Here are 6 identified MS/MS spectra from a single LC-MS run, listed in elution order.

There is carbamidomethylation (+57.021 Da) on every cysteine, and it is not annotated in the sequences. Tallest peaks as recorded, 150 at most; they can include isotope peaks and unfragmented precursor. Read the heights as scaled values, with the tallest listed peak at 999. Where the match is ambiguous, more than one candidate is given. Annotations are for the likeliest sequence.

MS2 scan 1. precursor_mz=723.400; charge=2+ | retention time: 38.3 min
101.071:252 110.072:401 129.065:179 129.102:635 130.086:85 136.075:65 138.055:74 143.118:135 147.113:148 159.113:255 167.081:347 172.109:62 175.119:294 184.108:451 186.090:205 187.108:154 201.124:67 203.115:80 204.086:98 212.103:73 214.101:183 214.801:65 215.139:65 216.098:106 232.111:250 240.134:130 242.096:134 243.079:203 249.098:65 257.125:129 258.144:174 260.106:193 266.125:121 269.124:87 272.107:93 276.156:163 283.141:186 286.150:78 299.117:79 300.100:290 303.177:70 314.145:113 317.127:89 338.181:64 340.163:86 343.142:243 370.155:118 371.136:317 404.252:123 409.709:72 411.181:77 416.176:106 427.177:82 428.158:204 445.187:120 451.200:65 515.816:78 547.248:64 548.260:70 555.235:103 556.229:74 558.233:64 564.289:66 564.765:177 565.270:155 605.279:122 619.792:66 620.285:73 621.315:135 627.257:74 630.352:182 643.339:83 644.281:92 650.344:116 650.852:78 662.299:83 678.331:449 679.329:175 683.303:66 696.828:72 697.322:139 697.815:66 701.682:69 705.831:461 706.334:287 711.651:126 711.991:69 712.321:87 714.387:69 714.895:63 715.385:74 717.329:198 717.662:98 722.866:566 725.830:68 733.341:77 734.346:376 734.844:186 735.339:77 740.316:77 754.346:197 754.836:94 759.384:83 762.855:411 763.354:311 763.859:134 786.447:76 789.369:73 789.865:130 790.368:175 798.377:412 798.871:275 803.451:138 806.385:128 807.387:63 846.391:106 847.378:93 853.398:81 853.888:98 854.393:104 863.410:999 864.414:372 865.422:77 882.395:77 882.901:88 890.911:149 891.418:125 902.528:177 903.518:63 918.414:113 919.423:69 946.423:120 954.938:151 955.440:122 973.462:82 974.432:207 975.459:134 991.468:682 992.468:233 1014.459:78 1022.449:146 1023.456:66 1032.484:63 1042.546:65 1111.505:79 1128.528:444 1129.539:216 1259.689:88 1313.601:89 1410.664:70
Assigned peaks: 147.11 (y1); 276.16 (y2); 404.25 (y3); 803.45 (y7); 902.53 (y8); 515.82 (y9++); 1259.69 (y11); 630.35 (y11++); 187.11 (b2); 416.18 (b4); 643.34 (b6); 1042.55 (b10); 650.34 (b12++); 129.10 (y1-H2O); 130.09 (y1-NH3); 258.14 (y2-H2O); 786.45 (y7-NH3); 283.14 (b3-H2O); 159.11 (a2); 714.39 (parent-H2O++); 101.07 (immonium Q); 650.85 (b12++ iso1); 714.90 (parent-H2O++ iso1)
Proposed sequence: SVNDKVQSAIKEK 90%
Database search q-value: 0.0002

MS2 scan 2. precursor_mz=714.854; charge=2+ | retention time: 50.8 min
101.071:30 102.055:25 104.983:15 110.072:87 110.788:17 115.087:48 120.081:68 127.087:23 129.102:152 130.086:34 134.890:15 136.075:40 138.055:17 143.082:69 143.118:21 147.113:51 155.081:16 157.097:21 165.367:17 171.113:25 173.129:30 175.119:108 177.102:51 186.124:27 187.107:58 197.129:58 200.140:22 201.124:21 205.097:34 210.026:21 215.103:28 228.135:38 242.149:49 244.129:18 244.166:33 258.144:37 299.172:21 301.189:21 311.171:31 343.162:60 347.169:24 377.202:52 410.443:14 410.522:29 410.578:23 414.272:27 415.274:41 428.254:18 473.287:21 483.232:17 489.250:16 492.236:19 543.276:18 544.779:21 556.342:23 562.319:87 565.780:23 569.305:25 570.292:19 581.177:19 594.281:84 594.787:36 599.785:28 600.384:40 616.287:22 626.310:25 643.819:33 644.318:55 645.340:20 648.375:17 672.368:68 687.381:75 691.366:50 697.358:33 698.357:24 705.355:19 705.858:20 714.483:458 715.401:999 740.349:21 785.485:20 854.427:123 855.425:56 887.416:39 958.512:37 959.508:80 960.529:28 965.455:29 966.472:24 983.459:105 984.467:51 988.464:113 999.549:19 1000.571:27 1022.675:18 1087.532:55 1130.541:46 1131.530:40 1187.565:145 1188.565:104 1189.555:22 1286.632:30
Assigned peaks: 147.11 (y1); 377.20 (y3); 562.32 (y5); 691.37 (y6); 854.43 (y7); 983.46 (y8); 492.24 (y8++); 1130.54 (y9); 565.78 (y9++); 1187.57 (y10); 594.28 (y10++); 1286.63 (y11); 643.82 (y11++); 143.08 (b2); 242.15 (b3); 299.17 (b4); 129.10 (y1-H2O); 130.09 (y1-NH3); 258.14 (y2-H2O); 965.46 (y8-H2O); 483.23 (y8-H2O++); 115.09 (a2); 705.86 (parent-H2O++); 228.14 (internal-AVG); 102.06 (immonium E); 120.08 (immonium F); 136.08 (immonium Y); 594.79 (y10++ iso1); 855.43 (y7 iso1); 984.47 (y8 iso1); 1188.57 (y10 iso1)
Proposed sequence: AAVGFEYEGKTEK 99%
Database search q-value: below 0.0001

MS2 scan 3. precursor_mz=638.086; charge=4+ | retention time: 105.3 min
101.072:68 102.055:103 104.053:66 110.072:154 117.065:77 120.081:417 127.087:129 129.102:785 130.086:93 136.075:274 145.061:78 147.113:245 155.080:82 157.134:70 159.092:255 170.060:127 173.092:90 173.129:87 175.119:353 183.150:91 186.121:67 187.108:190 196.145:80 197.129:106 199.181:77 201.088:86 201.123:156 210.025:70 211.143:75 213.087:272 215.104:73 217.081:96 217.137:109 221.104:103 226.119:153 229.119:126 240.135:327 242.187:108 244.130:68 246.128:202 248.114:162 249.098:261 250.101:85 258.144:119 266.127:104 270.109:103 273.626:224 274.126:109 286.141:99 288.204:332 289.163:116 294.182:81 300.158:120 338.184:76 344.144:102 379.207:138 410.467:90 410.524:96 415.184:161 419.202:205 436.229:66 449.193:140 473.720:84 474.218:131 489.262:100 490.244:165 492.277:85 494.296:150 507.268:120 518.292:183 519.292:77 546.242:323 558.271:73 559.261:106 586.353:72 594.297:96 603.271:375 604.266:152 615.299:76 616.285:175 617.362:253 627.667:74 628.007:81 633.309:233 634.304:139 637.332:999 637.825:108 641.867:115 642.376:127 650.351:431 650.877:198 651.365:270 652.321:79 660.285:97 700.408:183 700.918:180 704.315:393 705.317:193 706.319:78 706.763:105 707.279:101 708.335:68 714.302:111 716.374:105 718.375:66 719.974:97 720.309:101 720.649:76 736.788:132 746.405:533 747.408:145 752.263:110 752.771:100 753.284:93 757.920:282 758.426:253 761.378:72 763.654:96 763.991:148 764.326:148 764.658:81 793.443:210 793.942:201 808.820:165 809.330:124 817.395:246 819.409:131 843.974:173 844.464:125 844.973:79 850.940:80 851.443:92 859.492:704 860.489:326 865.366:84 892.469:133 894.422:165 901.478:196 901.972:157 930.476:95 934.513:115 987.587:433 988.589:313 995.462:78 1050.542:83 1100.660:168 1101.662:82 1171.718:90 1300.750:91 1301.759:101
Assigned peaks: 175.12 (y1); 288.20 (y2); 518.29 (y4); 617.36 (y5); 746.41 (y6); 859.49 (y7); 987.59 (y8); 494.30 (y8++); 1100.66 (y9); 1171.72 (y10); 586.35 (y10++); 1300.75 (y11); 650.88 (y11++); 700.41 (y12++); 757.92 (y13++); 793.44 (y14++); 843.97 (y15++); 901.48 (y16++); 266.13 (b2); 379.21 (b3); 436.23 (b4); 507.27 (b5); 594.30 (b6); 641.87 (y11-H2O++); 642.38 (y11-NH3++); 892.47 (y16-H2O++); 248.11 (b2-H2O); 249.10 (b2-NH3); 419.20 (b4-NH3); 489.26 (b5-H2O); 490.24 (b5-NH3); 633.31 (b7-H2O); 634.30 (b7-NH3); 473.72 (b10-H2O++); 474.22 (b10-NH3++); 616.29 (b13-H2O++); 101.07 (a1); 270.11 (internal-GPD); 286.14 (internal-ADV); 300.16 (internal-VEA); 344.14 (internal-DVE); 415.18 (internal-ADVE); 102.06 (immonium E); 110.07 (immonium H); 250.10 (b2-NH3 iso1); 519.29 (y4 iso1); 747.41 (y6 iso1); 758.43 (y13++ iso1); 793.94 (y14++ iso1); 860.49 (y7 iso1); 901.97 (y16++ iso1); 988.59 (y8 iso1); 1101.66 (y9 iso1); 1301.76 (y11 iso1)
Proposed sequence: QHLGASGPDTADVEALKLEVTELR 99%
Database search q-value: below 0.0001

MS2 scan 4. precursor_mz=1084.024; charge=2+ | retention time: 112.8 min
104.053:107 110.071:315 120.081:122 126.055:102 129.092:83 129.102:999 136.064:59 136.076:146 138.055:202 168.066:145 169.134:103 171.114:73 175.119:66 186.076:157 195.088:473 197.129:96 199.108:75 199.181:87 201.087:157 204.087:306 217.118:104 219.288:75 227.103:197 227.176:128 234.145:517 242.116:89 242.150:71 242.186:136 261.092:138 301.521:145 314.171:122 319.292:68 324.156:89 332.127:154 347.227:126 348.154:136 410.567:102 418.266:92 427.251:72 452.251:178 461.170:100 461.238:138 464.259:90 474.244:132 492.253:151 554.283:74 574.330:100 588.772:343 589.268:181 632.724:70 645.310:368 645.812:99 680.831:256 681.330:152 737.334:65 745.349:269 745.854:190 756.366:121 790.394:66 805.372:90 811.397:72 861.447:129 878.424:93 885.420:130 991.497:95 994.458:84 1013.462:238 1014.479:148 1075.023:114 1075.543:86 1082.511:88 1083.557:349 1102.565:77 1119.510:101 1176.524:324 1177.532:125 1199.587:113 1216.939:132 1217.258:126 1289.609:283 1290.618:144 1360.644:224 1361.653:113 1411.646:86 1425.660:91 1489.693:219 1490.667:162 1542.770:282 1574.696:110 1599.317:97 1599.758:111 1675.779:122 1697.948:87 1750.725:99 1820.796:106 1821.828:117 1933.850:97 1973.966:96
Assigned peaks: 234.15 (y2); 347.23 (y3); 418.27 (y4); 878.42 (y8); 991.50 (y9); 1675.78 (y14); 195.09 (b2); 492.25 (b5); 756.37 (b7); 885.42 (b8); 1013.46 (b9); 1176.52 (b10); 588.77 (b10++); 1289.61 (b11); 645.31 (b11++); 1360.64 (b12); 680.83 (b12++); 1489.69 (b13); 745.35 (b13++); 1820.80 (b16); 217.12 (y2-NH3); 474.24 (b5-H2O); 464.26 (a5); 1075.02 (parent-H2O++); 201.09 (internal-AE); 242.19 (internal-IK); 314.17 (internal-LAE); 332.13 (internal-AEM); 461.17 (internal-AEME); 104.05 (immonium M); 110.07 (immonium H); 136.08 (immonium Y); 589.27 (b10++ iso1); 645.81 (b11++ iso1); 681.33 (b12++ iso1); 745.85 (b13++ iso1); 1177.53 (b10 iso1); 1290.62 (b11 iso1); 1361.65 (b12 iso1)
Proposed sequence: HGPSITYEQYLAEMEAIKS 99%
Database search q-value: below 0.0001

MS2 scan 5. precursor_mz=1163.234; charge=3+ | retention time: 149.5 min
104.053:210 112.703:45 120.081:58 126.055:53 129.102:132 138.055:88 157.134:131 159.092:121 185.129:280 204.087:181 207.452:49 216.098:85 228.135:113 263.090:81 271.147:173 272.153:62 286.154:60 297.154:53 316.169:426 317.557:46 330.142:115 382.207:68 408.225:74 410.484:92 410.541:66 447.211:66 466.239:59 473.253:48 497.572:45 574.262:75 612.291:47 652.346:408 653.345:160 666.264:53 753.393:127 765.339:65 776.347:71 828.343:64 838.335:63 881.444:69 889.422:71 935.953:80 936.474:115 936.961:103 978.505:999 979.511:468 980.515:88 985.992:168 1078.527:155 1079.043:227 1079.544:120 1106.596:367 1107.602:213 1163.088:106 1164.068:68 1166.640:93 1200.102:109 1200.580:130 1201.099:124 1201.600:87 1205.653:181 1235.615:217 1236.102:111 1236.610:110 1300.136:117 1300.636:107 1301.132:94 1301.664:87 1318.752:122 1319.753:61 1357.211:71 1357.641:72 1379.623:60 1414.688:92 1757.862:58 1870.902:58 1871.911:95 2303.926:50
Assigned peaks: 408.23 (y4); 652.35 (y6); 753.39 (y7); 881.44 (y8); 978.51 (y9); 1106.60 (y10); 1205.65 (y11); 1318.75 (y12); 1870.90 (y16); 935.95 (y16++); 1078.53 (y18++); 1200.10 (y21++); 1235.62 (y22++); 1300.14 (y23++); 185.13 (b2); 316.17 (b3); 447.21 (b4); 776.35 (b7); 889.42 (b8); 129.10 (y1-H2O); 157.13 (a2); 216.10 (internal-SQ); 228.14 (internal-NL); 263.09 (internal-MM); 286.15 (internal-VW); 330.14 (internal-SQN); 104.05 (immonium M); 120.08 (immonium F); 159.09 (immonium W); 653.35 (y6 iso1); 979.51 (y9 iso1); 980.52 (y9 iso2); 1107.60 (y10 iso1); 1300.64 (y23++ iso1); 1301.13 (y23++ iso2); 1319.75 (y12 iso1); 1871.91 (y16 iso1)
Proposed sequence: ALMMSQNLEAGSVWVNCYDIVKPQTPFGGFK 99%
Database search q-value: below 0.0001

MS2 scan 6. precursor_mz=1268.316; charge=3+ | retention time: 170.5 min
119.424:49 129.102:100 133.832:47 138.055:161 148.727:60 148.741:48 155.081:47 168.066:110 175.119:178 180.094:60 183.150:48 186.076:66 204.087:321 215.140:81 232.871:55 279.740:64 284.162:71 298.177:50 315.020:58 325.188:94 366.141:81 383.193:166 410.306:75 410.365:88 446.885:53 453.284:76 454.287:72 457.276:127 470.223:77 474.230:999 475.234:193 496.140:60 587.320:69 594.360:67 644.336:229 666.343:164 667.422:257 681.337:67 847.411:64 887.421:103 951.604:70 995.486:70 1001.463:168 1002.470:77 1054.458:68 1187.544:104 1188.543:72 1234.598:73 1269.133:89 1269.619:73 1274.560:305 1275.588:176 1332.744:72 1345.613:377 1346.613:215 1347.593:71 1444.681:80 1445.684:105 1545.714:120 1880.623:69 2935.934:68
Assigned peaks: 175.12 (y1); 474.23 (y4); 587.32 (y5); 644.34 (y6); 887.42 (y8); 1001.46 (y9); 1187.54 (y10); 1345.61 (y12); 1444.68 (y13); 215.14 (b2); 457.28 (b4); 1332.74 (b13); 155.08 (internal-PG); 284.16 (internal-PVS); 298.18 (internal-PLS); 325.19 (internal-NPI); 383.19 (internal-PGLD); 453.28 (internal-LKNP); 475.23 (y4 iso1); 1002.47 (y9 iso1); 1188.54 (y10 iso1); 1346.61 (y12 iso1); 1445.68 (y13 iso1)
Proposed sequence: TLKNPIPVSPGLDPLSLLTDDATVASWNNEGLPSDR 90%
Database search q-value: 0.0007

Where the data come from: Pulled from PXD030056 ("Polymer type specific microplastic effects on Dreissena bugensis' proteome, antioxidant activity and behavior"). The sample was obtained from Dreissena rostriformis bugensis. Sample conditions: material: digestive gland. Digested with trypsin. MS/MS acquired on Q Exactive HF-X.